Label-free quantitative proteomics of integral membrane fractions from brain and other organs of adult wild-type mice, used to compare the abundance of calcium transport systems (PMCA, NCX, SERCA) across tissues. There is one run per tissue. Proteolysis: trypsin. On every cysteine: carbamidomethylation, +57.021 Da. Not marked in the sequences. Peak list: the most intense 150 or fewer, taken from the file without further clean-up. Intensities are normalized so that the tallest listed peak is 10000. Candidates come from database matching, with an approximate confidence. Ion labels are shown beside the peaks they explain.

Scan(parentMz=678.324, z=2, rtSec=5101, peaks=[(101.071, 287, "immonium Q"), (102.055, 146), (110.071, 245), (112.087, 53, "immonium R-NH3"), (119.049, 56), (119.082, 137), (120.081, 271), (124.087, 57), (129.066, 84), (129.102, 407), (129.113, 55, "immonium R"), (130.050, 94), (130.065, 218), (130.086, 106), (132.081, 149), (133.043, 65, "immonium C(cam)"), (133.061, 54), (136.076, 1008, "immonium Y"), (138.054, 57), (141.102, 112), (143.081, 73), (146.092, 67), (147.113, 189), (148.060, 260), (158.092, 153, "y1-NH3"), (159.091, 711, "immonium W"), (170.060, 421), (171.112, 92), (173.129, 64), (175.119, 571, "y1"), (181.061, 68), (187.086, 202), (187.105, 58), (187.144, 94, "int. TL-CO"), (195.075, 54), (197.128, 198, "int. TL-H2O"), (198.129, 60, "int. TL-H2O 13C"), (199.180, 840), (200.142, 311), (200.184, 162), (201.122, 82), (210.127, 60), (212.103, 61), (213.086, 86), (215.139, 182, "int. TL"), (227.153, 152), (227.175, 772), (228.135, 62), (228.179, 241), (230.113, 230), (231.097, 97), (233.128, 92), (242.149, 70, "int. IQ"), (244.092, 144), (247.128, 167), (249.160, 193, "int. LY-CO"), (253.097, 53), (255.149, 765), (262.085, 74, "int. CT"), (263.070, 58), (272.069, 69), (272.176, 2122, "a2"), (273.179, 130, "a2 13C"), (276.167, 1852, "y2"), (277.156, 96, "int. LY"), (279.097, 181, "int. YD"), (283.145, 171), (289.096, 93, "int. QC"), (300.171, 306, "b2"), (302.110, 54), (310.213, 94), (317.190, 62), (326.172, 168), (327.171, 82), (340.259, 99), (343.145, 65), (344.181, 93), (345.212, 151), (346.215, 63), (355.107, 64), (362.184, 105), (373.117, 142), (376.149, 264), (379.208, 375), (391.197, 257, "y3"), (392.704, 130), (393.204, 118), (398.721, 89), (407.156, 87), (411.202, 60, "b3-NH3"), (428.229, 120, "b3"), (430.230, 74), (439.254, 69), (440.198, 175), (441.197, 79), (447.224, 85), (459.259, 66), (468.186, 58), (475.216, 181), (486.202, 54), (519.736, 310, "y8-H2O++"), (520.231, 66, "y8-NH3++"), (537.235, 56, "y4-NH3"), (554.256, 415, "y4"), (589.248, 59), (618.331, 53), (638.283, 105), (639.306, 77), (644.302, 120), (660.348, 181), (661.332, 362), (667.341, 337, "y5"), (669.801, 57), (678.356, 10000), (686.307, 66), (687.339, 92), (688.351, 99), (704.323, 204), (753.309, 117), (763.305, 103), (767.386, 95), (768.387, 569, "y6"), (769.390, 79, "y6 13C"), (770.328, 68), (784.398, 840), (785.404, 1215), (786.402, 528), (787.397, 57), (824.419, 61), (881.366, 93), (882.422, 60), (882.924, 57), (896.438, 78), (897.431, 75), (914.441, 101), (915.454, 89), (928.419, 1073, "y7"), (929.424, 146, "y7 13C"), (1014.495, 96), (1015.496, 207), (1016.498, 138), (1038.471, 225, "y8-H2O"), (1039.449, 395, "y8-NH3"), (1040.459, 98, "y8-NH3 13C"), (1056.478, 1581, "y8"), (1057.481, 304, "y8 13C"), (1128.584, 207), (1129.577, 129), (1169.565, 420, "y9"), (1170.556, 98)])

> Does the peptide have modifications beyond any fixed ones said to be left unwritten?
No.

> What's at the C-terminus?
Arginine, written R.

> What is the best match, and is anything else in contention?
WIQCTLYDTR
Estimated confidence: firm, 99%

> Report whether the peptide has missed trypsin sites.
Missed cleavages: none.

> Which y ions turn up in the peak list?
y1, y2, y3, y4, y5, y6, y7, y8 and y9.